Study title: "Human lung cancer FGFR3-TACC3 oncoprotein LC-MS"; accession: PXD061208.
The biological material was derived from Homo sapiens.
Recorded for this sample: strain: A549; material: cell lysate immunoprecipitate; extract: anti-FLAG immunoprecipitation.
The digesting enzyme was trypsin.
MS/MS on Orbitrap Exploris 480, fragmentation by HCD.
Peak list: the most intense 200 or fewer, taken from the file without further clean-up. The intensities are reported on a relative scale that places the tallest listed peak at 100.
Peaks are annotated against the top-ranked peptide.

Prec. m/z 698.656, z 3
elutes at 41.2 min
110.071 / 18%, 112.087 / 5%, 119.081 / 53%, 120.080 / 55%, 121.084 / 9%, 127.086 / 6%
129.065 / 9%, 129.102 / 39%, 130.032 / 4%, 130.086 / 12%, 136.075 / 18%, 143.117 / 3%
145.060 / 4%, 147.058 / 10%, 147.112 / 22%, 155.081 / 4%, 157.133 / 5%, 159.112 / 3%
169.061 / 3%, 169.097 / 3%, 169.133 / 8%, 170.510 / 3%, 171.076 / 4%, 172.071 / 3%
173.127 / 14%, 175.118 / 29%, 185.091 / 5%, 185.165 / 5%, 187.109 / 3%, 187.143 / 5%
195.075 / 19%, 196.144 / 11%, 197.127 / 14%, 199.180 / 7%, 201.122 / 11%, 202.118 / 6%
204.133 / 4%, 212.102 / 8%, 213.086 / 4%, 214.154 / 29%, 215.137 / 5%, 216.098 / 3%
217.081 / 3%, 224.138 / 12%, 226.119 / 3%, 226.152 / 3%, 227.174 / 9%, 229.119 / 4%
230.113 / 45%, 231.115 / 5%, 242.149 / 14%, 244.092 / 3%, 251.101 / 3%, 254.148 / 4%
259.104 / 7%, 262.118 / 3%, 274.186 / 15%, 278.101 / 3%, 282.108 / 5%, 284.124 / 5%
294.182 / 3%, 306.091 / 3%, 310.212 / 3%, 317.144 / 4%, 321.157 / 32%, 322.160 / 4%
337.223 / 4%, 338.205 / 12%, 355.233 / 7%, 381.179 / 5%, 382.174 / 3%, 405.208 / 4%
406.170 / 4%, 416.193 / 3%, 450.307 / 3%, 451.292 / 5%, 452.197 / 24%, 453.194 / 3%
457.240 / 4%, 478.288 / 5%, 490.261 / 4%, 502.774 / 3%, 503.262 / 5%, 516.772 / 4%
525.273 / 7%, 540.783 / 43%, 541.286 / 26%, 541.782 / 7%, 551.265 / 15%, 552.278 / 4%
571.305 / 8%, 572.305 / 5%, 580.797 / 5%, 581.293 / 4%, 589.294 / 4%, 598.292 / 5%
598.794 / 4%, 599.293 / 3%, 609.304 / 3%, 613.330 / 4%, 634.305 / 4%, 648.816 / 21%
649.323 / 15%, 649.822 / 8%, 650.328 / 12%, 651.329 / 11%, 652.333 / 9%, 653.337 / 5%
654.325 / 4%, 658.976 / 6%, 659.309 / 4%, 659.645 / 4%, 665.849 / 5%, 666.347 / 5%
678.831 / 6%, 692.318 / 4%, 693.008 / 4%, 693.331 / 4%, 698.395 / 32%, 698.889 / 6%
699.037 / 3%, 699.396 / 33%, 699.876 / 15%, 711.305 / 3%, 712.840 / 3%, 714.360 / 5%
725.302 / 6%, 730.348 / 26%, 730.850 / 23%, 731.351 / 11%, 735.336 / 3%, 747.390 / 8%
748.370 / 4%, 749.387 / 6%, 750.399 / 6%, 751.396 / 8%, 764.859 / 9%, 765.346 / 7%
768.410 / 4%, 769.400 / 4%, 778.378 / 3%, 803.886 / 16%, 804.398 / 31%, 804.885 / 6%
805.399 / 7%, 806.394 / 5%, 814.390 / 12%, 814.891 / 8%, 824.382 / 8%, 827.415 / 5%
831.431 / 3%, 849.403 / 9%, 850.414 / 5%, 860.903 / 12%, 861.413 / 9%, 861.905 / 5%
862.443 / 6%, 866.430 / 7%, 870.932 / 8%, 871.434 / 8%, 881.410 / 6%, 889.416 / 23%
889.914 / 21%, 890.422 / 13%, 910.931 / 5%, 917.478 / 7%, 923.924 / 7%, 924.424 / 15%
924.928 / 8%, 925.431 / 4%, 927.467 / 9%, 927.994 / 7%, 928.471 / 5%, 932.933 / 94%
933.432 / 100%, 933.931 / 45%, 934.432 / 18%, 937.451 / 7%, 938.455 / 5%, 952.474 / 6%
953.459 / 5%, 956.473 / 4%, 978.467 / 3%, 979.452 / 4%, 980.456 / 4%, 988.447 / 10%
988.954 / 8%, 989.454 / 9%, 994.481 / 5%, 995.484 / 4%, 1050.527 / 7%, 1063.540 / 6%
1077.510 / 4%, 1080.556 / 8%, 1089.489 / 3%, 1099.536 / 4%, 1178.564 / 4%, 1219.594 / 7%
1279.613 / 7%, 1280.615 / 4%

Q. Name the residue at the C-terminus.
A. Arginine, R.

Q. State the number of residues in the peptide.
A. 18 amino acid residues.

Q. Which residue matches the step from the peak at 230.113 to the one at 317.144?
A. The difference is 87.031, which corresponds to serine (S), residue mass 87.032.

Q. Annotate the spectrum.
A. 112.087 = imm R-NH3, 120.080 = imm F, 121.084 = imm F iso1, 136.075 = imm Y, 175.118 = y1, 202.118 = a2, 212.102 = b2-H2O, 213.086 = b2-NH3, 230.113 = b2, 231.115 = b2 iso1, 259.104 = internal SGN, 317.144 = b3, 405.208 = y6²⁺, 406.170 = internal SGNF, 478.288 = y3, 490.261 = y8²⁺, 540.783 = y9²⁺, 541.286 = y9²⁺ iso1, 589.294 = y10-H2O²⁺, 598.292 = y10²⁺, 598.794 = y10²⁺ iso1, 599.293 = y10²⁺ iso2, 648.816 = y11²⁺, 649.323 = y11²⁺ iso1, 649.822 = y11²⁺ iso2, 650.328 = y11²⁺ iso3, 730.348 = y12²⁺, 730.850 = y12²⁺ iso1, 731.351 = y12²⁺ iso2, 803.886 = y13²⁺, 849.403 = y7-NH3, 850.414 = y7-NH3 iso1, 860.903 = y14²⁺, 866.430 = y7, 889.416 = y15²⁺, 889.914 = y15²⁺ iso1, 890.422 = y15²⁺ iso2, 923.924 = y16-H2O²⁺, 924.424 = y16-NH3²⁺, 924.928 = y16-NH3²⁺ iso1, 925.431 = y16-NH3²⁺ iso2, 932.933 = y16²⁺, 933.432 = y16²⁺ iso1, 933.931 = y16²⁺ iso2, 934.432 = y16²⁺ iso3, 988.447 = y17-NH3²⁺, 988.954 = y17-NH3²⁺ iso1, 989.454 = y17-NH3²⁺ iso2, 1063.540 = y9-NH3, 1080.556 = y9, 1178.564 = y10-NH3, 1279.613 = y11-NH3, 1280.615 = y11-NH3 iso1

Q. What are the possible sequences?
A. TQSGNFYTDTLGMAEFRR (99%)

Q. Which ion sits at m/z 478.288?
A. The annotation at m/z 478.288 is y3, which stands for the last 3 residues (FRR), charge 1+.

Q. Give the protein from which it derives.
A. Liprin-beta-2 (PPFIBP2, Q8ND30), residues 510 to 527.

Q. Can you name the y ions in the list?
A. y1, y3, y6, y7, y8, y9, y10, y11, y12, y13, y14, y15 and y16.

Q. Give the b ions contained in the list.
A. b2 and b3.